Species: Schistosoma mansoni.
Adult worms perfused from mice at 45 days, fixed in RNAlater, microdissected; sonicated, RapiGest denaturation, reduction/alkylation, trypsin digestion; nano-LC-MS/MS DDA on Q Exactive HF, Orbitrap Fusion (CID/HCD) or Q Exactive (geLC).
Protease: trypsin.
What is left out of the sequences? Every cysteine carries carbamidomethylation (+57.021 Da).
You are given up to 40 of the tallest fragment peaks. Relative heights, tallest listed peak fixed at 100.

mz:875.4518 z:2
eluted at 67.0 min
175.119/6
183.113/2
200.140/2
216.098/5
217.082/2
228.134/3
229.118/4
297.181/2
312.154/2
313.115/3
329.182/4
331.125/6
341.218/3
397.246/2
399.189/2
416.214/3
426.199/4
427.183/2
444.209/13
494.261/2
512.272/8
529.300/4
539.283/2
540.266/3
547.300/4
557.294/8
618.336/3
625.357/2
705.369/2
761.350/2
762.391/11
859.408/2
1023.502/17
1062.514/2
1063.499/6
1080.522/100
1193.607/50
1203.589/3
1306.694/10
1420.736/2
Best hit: IDTNLLGFNGSASWVR (0.99)
Elemental formula: C78H120N22O24 | Intensity explained: 92% | Order not fixed by the main ion series: I1-D2, F8-N9, S13-V15
Peak annotations:
175.12 y1
547.30 y4
618.34 y5
705.37 y6
762.39 y7
1023.50 y9
1080.52 y10
1193.61 y11
1306.69 y12
1420.74 y13
229.12 b2
444.21 b4
557.29 b5
859.41 y8-NH3
1062.51 y10-H2O
1063.50 y10-NH3
312.15 b3-H2O
426.20 b4-H2O
427.18 b4-NH3
539.28 b5-H2O
540.27 b5-NH3
416.21 a4
529.30 a5
200.14 internal NL-CO
216.10 internal TN
217.08 internal DT
228.13 internal NL
313.12 internal DTN-H2O
329.18 internal TNL
331.13 internal DTN
341.22 internal NLL